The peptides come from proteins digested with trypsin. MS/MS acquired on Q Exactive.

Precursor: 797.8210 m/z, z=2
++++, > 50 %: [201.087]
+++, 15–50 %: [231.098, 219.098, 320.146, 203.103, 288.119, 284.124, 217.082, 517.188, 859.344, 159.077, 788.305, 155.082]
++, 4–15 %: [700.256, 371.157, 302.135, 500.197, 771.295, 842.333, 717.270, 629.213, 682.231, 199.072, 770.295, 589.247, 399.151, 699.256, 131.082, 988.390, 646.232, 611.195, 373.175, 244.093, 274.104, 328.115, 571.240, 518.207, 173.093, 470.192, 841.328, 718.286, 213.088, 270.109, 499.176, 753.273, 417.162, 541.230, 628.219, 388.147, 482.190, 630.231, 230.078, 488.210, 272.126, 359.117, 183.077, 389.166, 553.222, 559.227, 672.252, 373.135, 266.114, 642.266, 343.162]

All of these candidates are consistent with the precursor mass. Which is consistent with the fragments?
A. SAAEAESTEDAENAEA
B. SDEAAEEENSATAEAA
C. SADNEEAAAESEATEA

SADNEEAAAESEATEA (C).

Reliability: 99%
Fragment assignments: {"a2": 131.082, "int AT-H2O": 155.082, "b2": 159.077, "int AT": 173.093, "int ES-H2O": 199.072, "y2-H2O": 201.087, "int TE-CO": 203.103, "int TE-H2O": 213.088, "int ES": 217.082, "y2": 219.098, "int DN": 230.078, "int TE": 231.098, "int NE": 244.093, "int AES-H2O": 270.109, "int EAA": 272.126, "b3": 274.104, "int AES": 288.119, "y3-H2O": 302.135, "y3": 320.146, "int EAAA": 343.162, "int NEE": 373.135, "y4-H2O": 373.175, "b4": 388.147, "int SEAT": 389.166, "int AESE": 417.162, "b5-H2O": 499.176, "b5": 517.188, "y6-H2O": 589.247, "b6-H2O": 628.219, "b6": 646.232, "b7-H2O": 699.256, "b7": 717.270, "y7-H2O": 718.286, "b8-H2O": 770.295, "b8": 788.305, "b9-H2O": 841.328, "b9": 859.344, "b10": 988.390}